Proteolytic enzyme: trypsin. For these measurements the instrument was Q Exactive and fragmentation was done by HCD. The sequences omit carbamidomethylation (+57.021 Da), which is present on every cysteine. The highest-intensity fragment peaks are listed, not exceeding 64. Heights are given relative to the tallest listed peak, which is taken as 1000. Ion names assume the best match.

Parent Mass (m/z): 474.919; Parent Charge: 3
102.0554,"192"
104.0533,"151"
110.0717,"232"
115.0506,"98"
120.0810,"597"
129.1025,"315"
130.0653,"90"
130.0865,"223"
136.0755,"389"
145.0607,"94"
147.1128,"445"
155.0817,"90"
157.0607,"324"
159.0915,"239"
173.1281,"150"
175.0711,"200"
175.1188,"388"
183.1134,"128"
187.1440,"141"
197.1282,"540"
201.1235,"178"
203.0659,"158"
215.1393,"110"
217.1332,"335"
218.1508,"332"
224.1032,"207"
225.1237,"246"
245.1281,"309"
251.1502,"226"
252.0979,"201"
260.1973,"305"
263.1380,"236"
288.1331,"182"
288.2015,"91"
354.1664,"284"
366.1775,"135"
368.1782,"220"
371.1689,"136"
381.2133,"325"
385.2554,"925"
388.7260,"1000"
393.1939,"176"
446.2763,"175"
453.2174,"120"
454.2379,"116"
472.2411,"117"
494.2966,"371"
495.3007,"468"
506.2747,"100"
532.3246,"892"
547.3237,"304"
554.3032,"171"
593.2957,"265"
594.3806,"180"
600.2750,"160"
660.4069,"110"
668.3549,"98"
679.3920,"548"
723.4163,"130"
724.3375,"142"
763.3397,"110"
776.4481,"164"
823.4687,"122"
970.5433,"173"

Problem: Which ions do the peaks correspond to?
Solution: y1 +K = 147.1128; y2 +L = 260.1973; y3 +W = 446.2763; y4 +T = 547.3237; y5 +L = 660.4069; y6 +Y = 823.4687; y7 +F = 970.5433; y8++ +H = 554.3032; y10++ +DL = 668.3549; b2 +SD = 203.0659; b5 +LHF = 600.2750; b6 +Y = 763.3397; y1-H2O = 129.1025; y1-NH3 = 130.0865; a2 = 175.0711; int DLH = 366.1775; Imm-H = 110.0717; Imm-F = 120.0810; Imm-Y = 136.0755; Imm-W = 159.0915

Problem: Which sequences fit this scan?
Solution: SDLHFYLTWLK (99%)

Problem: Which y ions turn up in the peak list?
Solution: y1, y2, y3, y4, y5, y6, y7, y8 and y10.

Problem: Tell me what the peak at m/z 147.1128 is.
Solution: The peak at m/z 147.1128 is the ion y1, which here means the last residue (K), charge 1+.